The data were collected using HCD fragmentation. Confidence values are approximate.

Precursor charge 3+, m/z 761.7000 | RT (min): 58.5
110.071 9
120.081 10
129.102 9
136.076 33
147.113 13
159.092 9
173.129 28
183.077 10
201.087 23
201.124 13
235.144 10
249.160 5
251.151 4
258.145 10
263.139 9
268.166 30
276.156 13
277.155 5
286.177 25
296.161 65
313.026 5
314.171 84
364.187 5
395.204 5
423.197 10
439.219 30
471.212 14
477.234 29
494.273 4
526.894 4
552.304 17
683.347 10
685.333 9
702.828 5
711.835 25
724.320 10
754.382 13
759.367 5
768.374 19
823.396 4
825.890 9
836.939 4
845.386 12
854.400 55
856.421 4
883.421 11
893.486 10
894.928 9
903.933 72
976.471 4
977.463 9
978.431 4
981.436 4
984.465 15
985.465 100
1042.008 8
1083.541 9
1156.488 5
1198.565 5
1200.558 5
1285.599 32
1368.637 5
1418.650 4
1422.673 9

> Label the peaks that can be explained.
147.113 = y1 +K, 276.156 = y2 +E, 439.219 = y3 +Y, 552.304 = y4 +L, 683.347 = y5 +M, 754.382 = y6 +A, 883.421 = y7 +E, 984.465 = y8 +T, 1083.541 = y9 +V, 1198.565 = y10 +D, 1285.599 = y11 +S, 711.835 = y12++ +H, 768.374 = y13++ +L, 825.890 = y14++ +D, 854.400 = y15++ +G, 903.933 = y16++ +V, 985.465 = y17++ +Y, 1042.008 = y18++ +L, 201.087 = b2 +(ac)-AS, 314.171 = b3 +L, 477.234 = b4 +Y, 1200.558 = b11, 129.102 = y1-H2O, 258.145 = y2-H2O, 702.828 = y12-H2O++, 759.367 = y13-H2O++, 845.386 = y15-H2O++, 894.928 = y16-H2O++, 183.077 = b2-H2O, 296.161 = b3-H2O, 286.177 = a3, 173.129 = int. SL-CO, 201.124 = int. SL, 235.144 = int. YV-CO, 249.160 = int. LY-CO, 251.151 = int. LH, 263.139 = int. YV, 277.155 = int. LY, 364.187 = int. SLY, 423.197 = int. GDLH, 110.071 = Imm-H, 136.076 = Imm-Y

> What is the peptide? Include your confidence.
(ac)-ASLYVGDLHSDVTEAMLYEK
Conf.: 99%

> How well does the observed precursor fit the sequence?
The error is +0.2 ppm relative to the theoretical m/z of 761.6998.

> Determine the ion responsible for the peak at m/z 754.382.
m/z 754.382 is assigned as y6, that is, the last 6 residues (AMLYEK), charge 1+.

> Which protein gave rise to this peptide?
Polyadenylate-binding protein 4 (PABPC4, Q13310), residues 11 to 30.